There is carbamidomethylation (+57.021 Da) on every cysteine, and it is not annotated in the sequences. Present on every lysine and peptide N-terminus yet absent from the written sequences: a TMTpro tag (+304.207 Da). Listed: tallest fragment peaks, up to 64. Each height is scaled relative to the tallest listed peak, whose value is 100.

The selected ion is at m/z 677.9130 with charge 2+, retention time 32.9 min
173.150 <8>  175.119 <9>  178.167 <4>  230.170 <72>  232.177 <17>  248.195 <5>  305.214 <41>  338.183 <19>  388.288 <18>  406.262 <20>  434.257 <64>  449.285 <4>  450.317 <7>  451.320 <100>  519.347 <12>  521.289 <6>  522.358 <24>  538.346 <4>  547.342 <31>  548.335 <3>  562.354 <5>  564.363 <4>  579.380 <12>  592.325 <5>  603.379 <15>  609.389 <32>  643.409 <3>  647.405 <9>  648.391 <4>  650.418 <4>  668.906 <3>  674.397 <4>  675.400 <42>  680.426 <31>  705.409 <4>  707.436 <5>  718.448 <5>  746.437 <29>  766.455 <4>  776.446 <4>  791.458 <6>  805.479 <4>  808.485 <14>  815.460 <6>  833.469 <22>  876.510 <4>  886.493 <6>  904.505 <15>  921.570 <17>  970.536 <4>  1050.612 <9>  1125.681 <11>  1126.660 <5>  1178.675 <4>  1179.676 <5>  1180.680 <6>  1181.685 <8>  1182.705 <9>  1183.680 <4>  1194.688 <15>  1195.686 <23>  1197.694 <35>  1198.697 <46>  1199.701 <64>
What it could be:
- ELQASAK: 99%
Mods: only the fixed ones
Calculated mass: 1353.8113 Da
Error: +0.1 ppm
Matched intensity: 52%
Source protein: Oxaloacetate tautomerase FAHD1, mitochondrial (FAHD1, Q93ZE5)
Position in protein: 103-109
What each peak is: 451.32 = y1+; 434.26 = b1+; 675.40 = b3+; 305.21 = tag ion; 609.39 = y3+; 547.34 = b2+; 680.43 = y4+; 746.44 = b4+; 522.36 = y2+; 833.47 = b5+; 406.26 = a1+; 921.57 = y6+; 904.51 = b6+; 808.49 = y5+; 519.35 = a2+; 647.41 = a3+; 886.49 = b6-H2O+; 791.46 = y5-NH3+; 815.46 = b5-H2O+; 876.51 = a6+; 805.48 = a5+; 668.91 = precursor-H2O++

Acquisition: The material is from Arabidopsis thaliana. The sample: material: seedlings; medium: MS solid medium. The digestion used trypsin. MS instrument: Q Exactive HF | fragmentation: HCD.